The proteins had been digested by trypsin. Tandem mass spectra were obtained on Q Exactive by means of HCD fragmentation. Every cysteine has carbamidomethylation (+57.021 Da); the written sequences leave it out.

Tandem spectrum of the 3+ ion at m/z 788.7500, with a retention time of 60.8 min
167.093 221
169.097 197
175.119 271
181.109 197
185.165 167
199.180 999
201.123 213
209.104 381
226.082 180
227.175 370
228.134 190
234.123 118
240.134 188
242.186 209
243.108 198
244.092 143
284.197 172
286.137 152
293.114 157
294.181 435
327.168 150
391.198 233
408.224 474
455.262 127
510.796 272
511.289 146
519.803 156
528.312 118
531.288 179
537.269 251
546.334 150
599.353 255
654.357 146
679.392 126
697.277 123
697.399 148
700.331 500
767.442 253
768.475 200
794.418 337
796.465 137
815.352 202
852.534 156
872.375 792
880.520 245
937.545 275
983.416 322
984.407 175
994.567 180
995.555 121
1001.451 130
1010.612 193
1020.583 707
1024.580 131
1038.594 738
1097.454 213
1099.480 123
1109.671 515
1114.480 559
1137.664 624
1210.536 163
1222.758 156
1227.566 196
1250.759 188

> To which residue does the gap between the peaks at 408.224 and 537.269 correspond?
Taking the difference yields 129.045, in agreement with glutamate (E), residue mass 129.043.

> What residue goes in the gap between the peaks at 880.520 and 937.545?
The difference is 57.025, which corresponds to glycine (G), residue mass 57.021.

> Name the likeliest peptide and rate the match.
LLDTRPAIGTVLNQGDYENFK [0.90]

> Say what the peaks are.
294.181 y2, 408.224 y3, 537.269 y4, 700.331 y5, 815.352 y6, 872.375 y7, 1114.480 y9, 1227.566 y10, 227.175 b2, 599.353 b5, 767.442 b7, 880.520 b8, 937.545 b9, 1038.594 b10, 519.803 b10^2, 1137.664 b11, 1250.759 b12, 391.198 y3-NH3, 983.416 y8-NH3, 1097.454 y9-NH3, 1210.536 y10-NH3, 1020.583 b10-H2O, 510.796 b10-H2O^2, 511.289 b10-NH3^2, 199.180 a2, 852.534 a8, 1109.671 a11, 1222.758 a12, 169.097 int(PA), 201.123 int(TV), 226.082 int(EN-H2O), 228.134 int(LN), 243.108 int(NQ), 244.092 int(EN), 293.114 int(YE), 455.262 int(VLNQ)

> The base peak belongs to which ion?
It is a2 at m/z 199.180: the first 2 residues (LL), charge 1+, minus CO.

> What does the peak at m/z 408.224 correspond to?
The ion y3 gives the peak at m/z 408.224; it corresponds to the last 3 residues (NFK), charge 1+.

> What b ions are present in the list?
b2, b5, b7, b8, b9, b10, b11 and b12.

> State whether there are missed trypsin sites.
None present.